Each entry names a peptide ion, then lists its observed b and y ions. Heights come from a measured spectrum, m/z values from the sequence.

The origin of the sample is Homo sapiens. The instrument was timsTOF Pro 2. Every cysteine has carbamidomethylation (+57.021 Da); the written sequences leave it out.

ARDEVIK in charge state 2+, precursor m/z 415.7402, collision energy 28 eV
228.146 ... 0.027 "b2"
260.197 ... 0.030 "y2"
343.172 ... 0.101 "b3"
359.265 ... 0.018 "y3"
472.215 ... 0.843 "b4"
488.308 ... 0.018 "y4"
571.283 ... 1.000 "b5"
603.335 ... 0.041 "y5"
684.367 ... 0.425 "b6"

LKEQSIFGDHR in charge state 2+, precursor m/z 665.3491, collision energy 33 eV
371.229 ... 1.000 "b3"
484.226 ... 0.734 "y4"
499.287 ... 0.405 "b4"
586.320 ... 0.266 "b5"
631.295 ... 0.139 "y5"
699.404 ... 0.165 "b6"
831.411 ... 0.456 "y7"
846.472 ... 0.797 "b7"
959.469 ... 0.544 "y8"
1018.520 ... 0.392 "b9"
1088.512 ... 0.506 "y9"

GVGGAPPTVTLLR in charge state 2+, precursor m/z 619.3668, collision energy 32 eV
214.119 ... 0.052 "b3"
271.140 ... 0.207 "b4"
288.203 ... 0.116 "y2"
342.177 ... 0.443 "b5"
401.287 ... 0.121 "y3"
439.230 ... 0.130 "b6"
502.335 ... 0.140 "y4"
536.283 ... 0.207 "b7"
601.403 ... 0.204 "y5"
702.451 ... 0.155 "y6"
736.399 ... 0.057 "b9"
799.504 ... 0.687 "y7"
896.556 ... 1.000 "y8"
967.594 ... 0.133 "y9"
1024.615 ... 0.025 "y10"
1081.636 ... 0.207 "y11"

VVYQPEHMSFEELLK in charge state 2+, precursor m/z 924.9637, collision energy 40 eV
362.207 ... 0.775 "b3"
490.266 ... 0.708 "b4"
631.366 ... 1.000 "y5"
716.361 ... 0.135 "b6"
778.435 ... 0.697 "y6"
853.420 ... 0.517 "b7"
865.467 ... 0.551 "y7"
984.461 ... 0.303 "b8"
996.507 ... 0.270 "y8"
1133.566 ... 0.124 "y9"
1347.604 ... 0.236 "b11"
1359.661 ... 0.371 "y11"
1476.646 ... 0.607 "b12"
1487.720 ... 0.472 "y12"

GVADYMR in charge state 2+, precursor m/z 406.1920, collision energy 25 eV
306.159 ... 0.095 "y2"
469.223 ... 0.190 "y3"
584.250 ... 0.357 "y4"
655.287 ... 1.000 "y5"
754.355 ... 0.293 "y6"

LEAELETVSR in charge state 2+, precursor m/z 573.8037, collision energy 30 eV
243.134 ... 0.264 "b2"
262.151 ... 0.213 "y2"
314.171 ... 0.162 "b3"
443.214 ... 0.804 "b4"
462.267 ... 0.353 "y4"
556.298 ... 0.315 "b5"
591.310 ... 0.608 "y5"
685.340 ... 0.579 "b6"
704.394 ... 1.000 "y6"
833.436 ... 0.221 "y7"
904.473 ... 0.583 "y8"
1033.516 ... 0.349 "y9"

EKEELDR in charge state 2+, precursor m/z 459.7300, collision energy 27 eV
258.145 ... 0.175 "b2"
290.146 ... 0.316 "y2"
387.187 ... 0.209 "b3"
403.230 ... 0.134 "y3"
516.230 ... 0.172 "b4"
532.273 ... 0.659 "y4"
629.314 ... 0.075 "b5"
661.315 ... 1.000 "y5"
744.341 ... 0.312 "b6"
789.410 ... 0.206 "y6"